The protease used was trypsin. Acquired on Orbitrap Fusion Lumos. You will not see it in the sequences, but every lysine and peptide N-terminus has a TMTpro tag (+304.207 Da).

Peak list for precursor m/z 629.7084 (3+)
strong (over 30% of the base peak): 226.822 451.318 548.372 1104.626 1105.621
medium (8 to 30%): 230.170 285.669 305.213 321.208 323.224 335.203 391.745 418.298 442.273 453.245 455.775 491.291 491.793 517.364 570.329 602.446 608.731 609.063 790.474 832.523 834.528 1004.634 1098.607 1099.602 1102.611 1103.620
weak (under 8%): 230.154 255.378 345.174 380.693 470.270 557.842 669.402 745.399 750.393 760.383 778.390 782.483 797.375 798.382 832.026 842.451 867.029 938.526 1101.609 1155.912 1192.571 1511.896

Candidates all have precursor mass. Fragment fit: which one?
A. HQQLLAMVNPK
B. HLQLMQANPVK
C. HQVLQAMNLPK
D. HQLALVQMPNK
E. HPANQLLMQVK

C
Matched b and y ion counts: 5 for A, 3 for B, 11 for C, 4 for D and 2 for E.

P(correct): 0.99
Assignments: b2++ (285.669), intact tag (305.213), b3++ (335.203), b4++ (391.745), b1+ (442.273), y1+ (451.318), b5++ (455.775), b6++ (491.291), y2+ (548.372), b2+ (570.329), b3+ (669.402), b4+ (782.483)